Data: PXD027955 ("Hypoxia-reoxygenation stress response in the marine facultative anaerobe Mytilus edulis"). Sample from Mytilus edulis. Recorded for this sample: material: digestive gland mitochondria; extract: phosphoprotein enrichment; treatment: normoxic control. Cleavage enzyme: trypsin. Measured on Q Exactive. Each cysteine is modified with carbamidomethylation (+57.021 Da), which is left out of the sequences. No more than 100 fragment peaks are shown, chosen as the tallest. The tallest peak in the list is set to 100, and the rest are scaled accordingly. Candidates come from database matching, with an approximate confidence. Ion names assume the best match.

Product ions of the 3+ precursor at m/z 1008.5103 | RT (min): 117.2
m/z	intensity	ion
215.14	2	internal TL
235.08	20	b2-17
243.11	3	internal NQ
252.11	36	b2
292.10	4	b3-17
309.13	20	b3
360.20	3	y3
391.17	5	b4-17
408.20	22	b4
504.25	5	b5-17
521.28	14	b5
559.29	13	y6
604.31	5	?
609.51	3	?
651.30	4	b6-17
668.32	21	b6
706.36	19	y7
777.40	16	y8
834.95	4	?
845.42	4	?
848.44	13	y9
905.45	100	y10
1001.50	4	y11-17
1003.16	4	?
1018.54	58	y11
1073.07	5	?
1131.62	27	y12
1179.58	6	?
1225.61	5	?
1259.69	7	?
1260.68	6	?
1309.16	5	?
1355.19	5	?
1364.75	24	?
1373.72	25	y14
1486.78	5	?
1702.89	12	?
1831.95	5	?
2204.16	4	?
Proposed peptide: NHGVIM[+15.9949]PDANKENTLNQLIGAAFGAAGQR (0.99)
PTMs: oxidation on M6
Formula: C128H207N41O42S
Calculated monoisotopic mass: 3022.5043 Da
Precursor error: +1.6 ppm
Matched intensity: 80%
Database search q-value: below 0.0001
From protein: methylmalonate-semialdehyde dehydrogenase (CoA acylating) (MEDL_13616, A0A8S3QX71)
Species: Mytilus edulis
Measured neutral mass: 3022.509 Da
Stretches of unproven order: N1-H2, P7-L15, N16-Q17, G24-A26, G27-R29